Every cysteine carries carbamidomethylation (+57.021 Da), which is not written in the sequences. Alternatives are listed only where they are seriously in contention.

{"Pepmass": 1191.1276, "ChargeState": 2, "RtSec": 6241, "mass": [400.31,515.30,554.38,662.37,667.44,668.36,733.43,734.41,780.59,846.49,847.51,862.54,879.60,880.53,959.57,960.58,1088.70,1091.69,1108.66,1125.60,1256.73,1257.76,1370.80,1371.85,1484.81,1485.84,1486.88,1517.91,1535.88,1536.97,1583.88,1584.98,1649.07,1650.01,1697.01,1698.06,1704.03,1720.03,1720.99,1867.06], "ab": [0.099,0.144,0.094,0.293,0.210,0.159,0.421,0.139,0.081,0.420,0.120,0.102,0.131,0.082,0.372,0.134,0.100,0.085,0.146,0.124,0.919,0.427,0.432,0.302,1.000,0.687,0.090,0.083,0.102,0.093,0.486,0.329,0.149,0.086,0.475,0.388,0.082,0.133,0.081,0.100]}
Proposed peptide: ETINNILVNNPAEILAFDQPR, probability 99%
PTMs: none
Chemical formula: C105H169N29O34
Monoisotopic mass: 2380.2387 Da
Matched intensity: 94%
Cleavages seen: 12 of 20
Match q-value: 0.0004
Precursor neutral mass: 2380.241 Da
Peak assignments: 400.31 y3; 515.30 y4; 554.38 b5-H2O; 662.37 y5; 667.44 b6-H2O; 733.43 y6; 734.41 y6 13C; 780.59 b7-H2O; 846.49 y7; 847.51 y7 13C; 879.60 b8-H2O; 959.57 y8; 960.58 y8 13C; 1088.70 y9; 1108.66 b10-NH3; 1125.60 b10; 1256.73 y11; 1257.76 y11 13C; 1370.80 y12; 1371.85 y12 13C; 1484.81 y13; 1485.84 y13 13C; 1517.91 b14-H2O; 1535.88 b14; 1536.97 b14 13C; 1583.88 y14; 1584.98 y14 13C; 1649.07 b15; 1650.01 b15 13C; 1697.01 y15; 1698.06 y15 13C; 1720.03 b16; 1720.99 b16 13C; 1867.06 b17

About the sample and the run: The study covers Mesomycoplasma hyopneumoniae 232 and Mycoplasma feriruminatoris. The sample was digested using trypsin. Instrument used: LTQ Orbitrap Velos. Fragmentation used: CID. The fragment scans are low resolution (about ±0.5 m/z).